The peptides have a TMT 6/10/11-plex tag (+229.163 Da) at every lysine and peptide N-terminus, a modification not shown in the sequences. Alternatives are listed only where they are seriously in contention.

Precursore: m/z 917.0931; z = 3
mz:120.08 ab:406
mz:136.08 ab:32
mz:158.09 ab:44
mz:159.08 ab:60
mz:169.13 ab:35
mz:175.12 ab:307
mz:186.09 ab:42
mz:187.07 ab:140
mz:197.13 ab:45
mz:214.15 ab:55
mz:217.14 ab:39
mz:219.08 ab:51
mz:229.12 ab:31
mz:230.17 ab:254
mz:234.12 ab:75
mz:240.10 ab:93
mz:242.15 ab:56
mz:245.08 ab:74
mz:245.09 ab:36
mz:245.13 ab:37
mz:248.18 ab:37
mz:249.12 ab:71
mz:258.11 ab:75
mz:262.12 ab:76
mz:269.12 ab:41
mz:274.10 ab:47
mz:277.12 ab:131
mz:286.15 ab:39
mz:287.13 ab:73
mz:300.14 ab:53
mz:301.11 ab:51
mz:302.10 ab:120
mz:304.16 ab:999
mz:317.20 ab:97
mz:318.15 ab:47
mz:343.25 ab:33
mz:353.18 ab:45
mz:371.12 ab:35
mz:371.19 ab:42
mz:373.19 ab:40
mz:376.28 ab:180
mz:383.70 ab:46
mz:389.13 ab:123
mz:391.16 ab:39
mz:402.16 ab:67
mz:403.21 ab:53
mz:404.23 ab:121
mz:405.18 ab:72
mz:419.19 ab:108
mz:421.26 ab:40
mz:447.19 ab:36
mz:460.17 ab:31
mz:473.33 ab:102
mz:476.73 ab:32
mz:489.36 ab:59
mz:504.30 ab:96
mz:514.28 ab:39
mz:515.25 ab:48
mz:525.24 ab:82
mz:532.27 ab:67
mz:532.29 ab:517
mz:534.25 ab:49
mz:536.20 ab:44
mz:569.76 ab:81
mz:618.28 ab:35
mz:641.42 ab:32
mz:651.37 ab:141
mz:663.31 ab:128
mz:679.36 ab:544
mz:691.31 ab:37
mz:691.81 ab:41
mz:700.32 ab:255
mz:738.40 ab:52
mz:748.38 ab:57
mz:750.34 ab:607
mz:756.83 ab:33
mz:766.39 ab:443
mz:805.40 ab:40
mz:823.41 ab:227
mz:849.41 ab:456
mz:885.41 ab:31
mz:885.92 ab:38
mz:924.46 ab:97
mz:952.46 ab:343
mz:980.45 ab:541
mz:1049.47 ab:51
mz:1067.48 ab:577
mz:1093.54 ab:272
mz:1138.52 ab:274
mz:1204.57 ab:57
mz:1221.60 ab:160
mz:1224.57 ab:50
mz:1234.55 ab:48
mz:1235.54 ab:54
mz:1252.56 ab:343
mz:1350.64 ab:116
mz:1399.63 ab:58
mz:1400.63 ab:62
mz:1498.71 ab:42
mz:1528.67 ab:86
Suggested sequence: SSQFSGEDANFEQLMVSMLDER
Confidence: very high, 99%
Competing matches: none
Elemental formula: C113[13C]4H182N29[15N]O42S2; Monoisotopic mass: 2748.2574 Da; Precursor error: +0.0 ppm; Residues whose order the peaks leave open: none
Explained peaks: 120.08 -> immonium F | 158.09 -> y1-NH3 | 159.08 -> internal GE-CO | 175.12 -> y1 | 186.09 -> internal AN | 187.07 -> internal GE | 214.15 -> internal QL-CO | 217.14 -> internal LM-CO | 219.08 -> internal SM | 229.12 -> internal LD | 230.17 -> tag ion | 234.12 -> internal NF-CO | 240.10 -> internal EQ-H2O | 242.15 -> internal QL | 245.08 -> internal ED | 245.13 -> internal LM | 249.12 -> internal FE-CO | 258.11 -> internal EQ | 262.12 -> internal NF | 274.10 -> internal SGE | 277.12 -> internal FE | 286.15 -> y2-H2O | 287.13 -> y2-NH3 | 300.14 -> internal MVS-H2O | 301.11 -> internal DAN | 302.10 -> internal GED | 304.16 -> y2 | 317.20 -> b1 | 318.15 -> internal MVS | 353.18 -> internal EQL-H2O | 371.19 -> internal EQL | 373.19 -> internal QLM | 389.13 -> internal SGED | 391.16 -> internal NFE | 402.16 -> y3-NH3 | 404.23 -> b2 | 405.18 -> internal FEQ | 419.19 -> y3 | 447.19 -> internal SMLD | 504.30 -> a3 | 514.28 -> b3-H2O | 515.25 -> y4-NH3 | 532.27 -> y4 | 532.29 -> b3 | 651.37 -> a4 | 663.31 -> y5 | 679.36 -> b4 | 738.40 -> a5 | 748.38 -> b5-H2O | 750.34 -> y6 | 766.39 -> b5 | 805.40 -> b6-H2O | 823.41 -> b6 | 849.41 -> y7 | 924.46 -> a7 | 952.46 -> b7 | 980.45 -> y8 | 1049.47 -> b8-H2O | 1067.48 -> b8 | 1093.54 -> y9 | 1138.52 -> b9 | 1204.57 -> y10-NH3 | 1221.60 -> y10 | 1224.57 -> a10 | 1234.55 -> b10-H2O | 1235.54 -> b10-NH3 | 1252.56 -> b10 | 1350.64 -> y11 | 1399.63 -> b11 | 1400.63 -> b11 M+1 | 1528.67 -> b12

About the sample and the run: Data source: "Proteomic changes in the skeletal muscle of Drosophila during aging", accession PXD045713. The sample comes from Drosophila melanogaster. The digest was prepared with trypsin. The instrument was Orbitrap Fusion, and the fragmentation method was HCD.